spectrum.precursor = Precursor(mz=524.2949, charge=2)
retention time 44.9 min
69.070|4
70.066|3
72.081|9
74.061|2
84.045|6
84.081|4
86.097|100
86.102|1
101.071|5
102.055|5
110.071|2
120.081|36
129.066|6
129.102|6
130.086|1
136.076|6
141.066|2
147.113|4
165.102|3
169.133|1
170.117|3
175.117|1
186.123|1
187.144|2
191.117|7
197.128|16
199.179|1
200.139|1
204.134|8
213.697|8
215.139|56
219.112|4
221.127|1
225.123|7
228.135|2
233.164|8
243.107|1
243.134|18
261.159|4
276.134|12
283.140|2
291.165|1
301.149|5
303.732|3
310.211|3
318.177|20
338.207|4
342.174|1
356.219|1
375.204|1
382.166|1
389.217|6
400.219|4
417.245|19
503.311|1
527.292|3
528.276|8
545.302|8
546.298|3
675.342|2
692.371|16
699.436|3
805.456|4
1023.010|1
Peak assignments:
y(1)	147.113
y(2)	204.134
y(3)	318.177
y(4)	417.245
y(5)	545.302
y(6)	692.371
y(7)	805.456
b(2)	243.134
b(3)	356.219
y(1)-H2O	129.102
y(1)-NH3	130.086
y(2)-H2O	186.123
y(3)-NH3	301.149
y(4)-NH3	400.219
y(5)-NH3	528.276
y(6)-NH3	675.342
b(2)-H2O	225.123
b(3)-H2O	338.207
a(1)	102.055
a(2)	215.139
internal-QV-CO	200.139
internal-QV	228.135
internal-IF-CO	233.164
internal-IF	261.159
internal-FQ	276.134
internal-QVN	342.174
internal-FQV	375.204
internal-IFQ	389.217
V immonium	72.081
E-H2O immonium	84.045
K-NH3 immonium	84.081
L/I immonium	86.097
Q immonium	101.071
F immonium	120.081
Suggested sequence: EIIFQVNGK
P(correct): 99%
Modified residues: none
Precursor mass error: -0.8 ppm
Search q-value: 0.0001
Protein's organism: Fructobacillus tropaeoli
Neutral mass: 1046.575 Da
Order taken from the database: E1-I2

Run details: Sampled organism(s): Fructobacillus tropaeoli. Conditions of this sample: strain: CRL 2034; material: cell-free extract; medium: MRSf; time: 24 h growth; extract: size-exclusion chromatography selenium peak fraction, trypsin digest. Proteolysis: trypsin. The measurements used Q Exactive HF as the mass spectrometer and HCD for fragmentation.